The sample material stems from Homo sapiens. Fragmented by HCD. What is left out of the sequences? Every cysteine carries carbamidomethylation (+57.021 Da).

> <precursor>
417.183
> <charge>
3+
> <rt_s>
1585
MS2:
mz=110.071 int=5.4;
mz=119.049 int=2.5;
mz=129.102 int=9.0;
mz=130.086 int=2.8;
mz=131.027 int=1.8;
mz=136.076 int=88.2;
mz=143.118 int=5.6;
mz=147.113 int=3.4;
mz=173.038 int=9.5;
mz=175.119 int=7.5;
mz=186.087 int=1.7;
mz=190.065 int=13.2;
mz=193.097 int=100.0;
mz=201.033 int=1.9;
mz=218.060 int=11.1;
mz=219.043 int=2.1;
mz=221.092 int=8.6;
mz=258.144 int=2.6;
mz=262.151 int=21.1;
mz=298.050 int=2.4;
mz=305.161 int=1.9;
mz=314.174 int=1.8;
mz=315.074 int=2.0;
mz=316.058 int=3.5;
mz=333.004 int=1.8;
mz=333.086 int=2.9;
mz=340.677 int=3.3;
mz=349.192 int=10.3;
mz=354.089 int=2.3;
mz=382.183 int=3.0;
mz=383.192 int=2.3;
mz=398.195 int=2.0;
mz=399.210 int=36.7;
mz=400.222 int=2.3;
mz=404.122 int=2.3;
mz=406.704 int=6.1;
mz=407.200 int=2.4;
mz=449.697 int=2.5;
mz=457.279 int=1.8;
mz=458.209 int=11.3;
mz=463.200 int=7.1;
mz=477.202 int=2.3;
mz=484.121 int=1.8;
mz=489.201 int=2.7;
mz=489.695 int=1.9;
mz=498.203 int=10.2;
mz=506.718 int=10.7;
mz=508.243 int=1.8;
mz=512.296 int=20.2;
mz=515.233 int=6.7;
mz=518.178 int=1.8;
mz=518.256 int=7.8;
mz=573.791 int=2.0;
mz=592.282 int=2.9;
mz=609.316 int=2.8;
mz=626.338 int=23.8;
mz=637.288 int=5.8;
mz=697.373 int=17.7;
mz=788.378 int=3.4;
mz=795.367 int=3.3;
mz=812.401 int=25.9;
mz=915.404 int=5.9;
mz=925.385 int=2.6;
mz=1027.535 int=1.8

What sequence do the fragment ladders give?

Precursor neutral mass is 1248.527 Da (m/z 417.183, charge state 3+).

The y series goes from the C-terminus, and its starting value is water plus a proton (19.018):
y1 175.119: +156.101 = R
y2 262.151: +87.032 = S
y3 399.210: +137.059 = H
y4 512.296: +113.086 = L/I
y5 626.338: +114.042 = N
y6 697.373: +71.035 = A
y7 812.401: +115.028 = D
What is left from the last y ion to MH+: 437.13 = an open gap

So far the sequence reads <437.13>DANLHSR, with masses in place of the unread parts. Each L may be isoleucine.

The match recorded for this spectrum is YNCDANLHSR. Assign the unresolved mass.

437.13: YNC[Carbamidomethyl], 437.137 by calculation
Total: 1248.531 Da calculated, 1248.527 Da from the precursor.

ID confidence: 99%
Matched peaks:
mz,ion
110.071,imm. H
136.076,imm. Y
175.119,y1
186.087,int(AN)
262.151,y2
305.161,y5-NH3^2
340.677,y6-NH3^2
349.192,y6^2
382.183,y3-NH3
398.195,y7-NH3^2
399.210,y3
406.704,y7^2
512.296,y4
609.316,y5-NH3
626.338,y5
697.373,y6
795.367,y7-NH3
812.401,y7